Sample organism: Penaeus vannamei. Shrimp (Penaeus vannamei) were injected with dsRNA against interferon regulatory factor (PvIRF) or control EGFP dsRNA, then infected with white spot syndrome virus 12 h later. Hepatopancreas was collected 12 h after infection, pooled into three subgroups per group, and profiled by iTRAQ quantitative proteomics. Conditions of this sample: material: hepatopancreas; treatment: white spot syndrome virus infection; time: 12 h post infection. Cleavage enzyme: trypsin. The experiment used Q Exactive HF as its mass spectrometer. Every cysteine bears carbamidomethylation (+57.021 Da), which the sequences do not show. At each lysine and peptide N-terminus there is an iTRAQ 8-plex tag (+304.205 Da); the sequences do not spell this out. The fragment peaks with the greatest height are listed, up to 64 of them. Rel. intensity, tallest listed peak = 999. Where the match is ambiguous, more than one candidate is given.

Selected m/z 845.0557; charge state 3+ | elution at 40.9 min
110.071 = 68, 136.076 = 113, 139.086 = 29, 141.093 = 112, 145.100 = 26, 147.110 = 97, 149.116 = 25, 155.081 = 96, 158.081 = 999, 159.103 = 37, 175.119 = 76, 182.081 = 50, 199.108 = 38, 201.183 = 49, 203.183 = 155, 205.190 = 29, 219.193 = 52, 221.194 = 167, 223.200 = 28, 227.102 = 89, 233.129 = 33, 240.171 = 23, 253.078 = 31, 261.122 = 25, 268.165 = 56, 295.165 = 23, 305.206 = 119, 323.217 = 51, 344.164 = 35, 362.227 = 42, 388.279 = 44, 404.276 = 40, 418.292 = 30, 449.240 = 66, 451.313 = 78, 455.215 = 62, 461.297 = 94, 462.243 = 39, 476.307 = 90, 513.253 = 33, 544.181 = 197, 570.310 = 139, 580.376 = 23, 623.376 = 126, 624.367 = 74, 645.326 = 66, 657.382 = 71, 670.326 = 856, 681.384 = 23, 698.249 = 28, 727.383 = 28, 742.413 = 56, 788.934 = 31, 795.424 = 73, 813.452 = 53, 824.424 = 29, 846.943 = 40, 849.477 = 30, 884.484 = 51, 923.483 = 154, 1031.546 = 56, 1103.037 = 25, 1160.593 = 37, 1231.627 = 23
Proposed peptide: GVYGNQPYTEQPGGCGDPGLY - high, 90%
Calculated monoisotopic mass: 2532.1534 Da
Precursor mass error: -3.2 ppm
Explained intensity: 13%
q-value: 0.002
Cleavage: one end was not made by the enzyme
Residues the ladder does not order: P7-D17, P18-G19
Assignments: 182.081 is y1, 295.165 is y2, 449.240 is y4, 362.227 is b1, 461.297 is b2, 624.367 is b3, 681.384 is b4, 795.424 is b5, 923.483 is b6, 136.076 is immonium Y